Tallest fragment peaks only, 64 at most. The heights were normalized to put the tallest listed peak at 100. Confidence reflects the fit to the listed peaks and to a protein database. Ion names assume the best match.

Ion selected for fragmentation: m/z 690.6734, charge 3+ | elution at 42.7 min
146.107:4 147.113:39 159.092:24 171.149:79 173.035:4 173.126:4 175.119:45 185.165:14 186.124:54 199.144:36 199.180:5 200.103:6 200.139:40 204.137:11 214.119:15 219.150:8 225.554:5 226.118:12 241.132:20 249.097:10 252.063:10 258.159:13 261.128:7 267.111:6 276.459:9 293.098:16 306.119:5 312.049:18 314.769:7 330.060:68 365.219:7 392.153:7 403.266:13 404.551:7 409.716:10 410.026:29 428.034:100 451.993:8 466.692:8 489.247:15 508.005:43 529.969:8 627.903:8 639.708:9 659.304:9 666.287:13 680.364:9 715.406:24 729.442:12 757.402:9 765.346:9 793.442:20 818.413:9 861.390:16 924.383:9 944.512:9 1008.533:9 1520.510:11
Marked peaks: {"y1": 147.11, "y3": 365.22, "y6": 680.36, "b2": 214.12, "b6": 666.29, "b7": 765.35, "y2-H2O": 200.14, "b8-H2O": 861.39, "a2": 186.12}
Plausible peptides: {"NVGEHEVNFQVHSEVFAK": "90%"}
Intensity explained: 19%
Precursor neutral mass: 2068.998 Da

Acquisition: Digest: trypsin.